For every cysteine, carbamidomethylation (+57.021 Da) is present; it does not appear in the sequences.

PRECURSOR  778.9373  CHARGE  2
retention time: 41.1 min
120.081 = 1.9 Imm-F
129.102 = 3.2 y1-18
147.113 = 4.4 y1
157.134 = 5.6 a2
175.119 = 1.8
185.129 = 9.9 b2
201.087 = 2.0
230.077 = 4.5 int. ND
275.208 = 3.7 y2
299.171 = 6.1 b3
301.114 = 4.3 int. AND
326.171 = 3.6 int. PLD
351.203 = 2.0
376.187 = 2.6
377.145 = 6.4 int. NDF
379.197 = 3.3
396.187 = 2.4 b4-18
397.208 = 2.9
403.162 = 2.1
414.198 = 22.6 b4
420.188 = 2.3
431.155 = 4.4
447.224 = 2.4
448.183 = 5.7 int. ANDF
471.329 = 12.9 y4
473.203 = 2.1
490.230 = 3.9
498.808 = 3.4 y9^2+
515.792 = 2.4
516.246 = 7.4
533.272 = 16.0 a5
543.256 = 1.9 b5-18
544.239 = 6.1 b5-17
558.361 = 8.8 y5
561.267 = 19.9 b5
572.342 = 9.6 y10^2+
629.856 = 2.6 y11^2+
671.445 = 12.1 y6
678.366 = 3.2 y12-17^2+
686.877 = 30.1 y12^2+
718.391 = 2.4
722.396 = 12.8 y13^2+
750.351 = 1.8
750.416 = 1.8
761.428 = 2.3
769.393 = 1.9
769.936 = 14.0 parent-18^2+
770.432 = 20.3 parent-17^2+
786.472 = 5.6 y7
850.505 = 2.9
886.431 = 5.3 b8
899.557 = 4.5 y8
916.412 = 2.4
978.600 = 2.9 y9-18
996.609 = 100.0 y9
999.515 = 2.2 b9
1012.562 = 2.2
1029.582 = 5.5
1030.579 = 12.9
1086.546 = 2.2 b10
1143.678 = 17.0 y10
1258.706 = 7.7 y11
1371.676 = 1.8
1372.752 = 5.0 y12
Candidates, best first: {"LANDFPLDLSPVKK": "99%"}
PTMs: none
Formula: C72H117N17O21
Cleavages seen: 12 of 13

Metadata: Recorded for this sample: run type: standard. Fragmentation method: HCD. Material: synthetic peptides.